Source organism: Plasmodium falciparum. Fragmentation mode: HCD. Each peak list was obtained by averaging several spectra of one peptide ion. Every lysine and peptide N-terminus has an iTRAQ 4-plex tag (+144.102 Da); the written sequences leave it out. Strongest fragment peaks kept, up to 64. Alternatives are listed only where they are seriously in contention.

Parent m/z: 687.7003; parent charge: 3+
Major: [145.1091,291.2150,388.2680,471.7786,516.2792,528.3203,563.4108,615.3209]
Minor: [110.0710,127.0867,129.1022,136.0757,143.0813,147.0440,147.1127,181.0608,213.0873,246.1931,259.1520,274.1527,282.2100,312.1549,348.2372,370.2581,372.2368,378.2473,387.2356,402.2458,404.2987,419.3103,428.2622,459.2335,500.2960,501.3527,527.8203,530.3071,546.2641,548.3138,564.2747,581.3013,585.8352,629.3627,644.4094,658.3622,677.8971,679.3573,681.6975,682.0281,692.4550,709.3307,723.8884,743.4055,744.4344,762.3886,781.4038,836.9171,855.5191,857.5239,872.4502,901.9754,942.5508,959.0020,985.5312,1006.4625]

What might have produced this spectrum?
NIQDFEDISYEKK
Assignment confidence: 0.99

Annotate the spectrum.
- imm(Y), 136.08
- intact tag, 145.11
- b1, 259.15
- y2^2+, 282.21
- y1, 291.22
- b2, 372.24
- int. EK, 402.25
- y4^2+, 428.26
- y5^2+, 471.78
- b3, 500.30
- y6^2+, 528.32
- y2, 563.41
- y7^2+, 585.84
- b4, 615.32
- precursor-H2O^3+, 681.70
- precursor-NH3^3+, 682.03
- y3, 692.46
- y9^2+, 723.89
- b5, 762.39
- y10^2+, 781.40
- y11-NH3^2+, 836.92
- y4, 855.52
- y12^2+, 901.98
- y5, 942.55
- b7, 1006.46

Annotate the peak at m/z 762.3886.
m/z 762.3886 represents b5, namely the first 5 residues (NIQDF), charge 1+.

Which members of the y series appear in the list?
y1, y2, y3, y4, y5, y6, y7, y9, y10 and y12.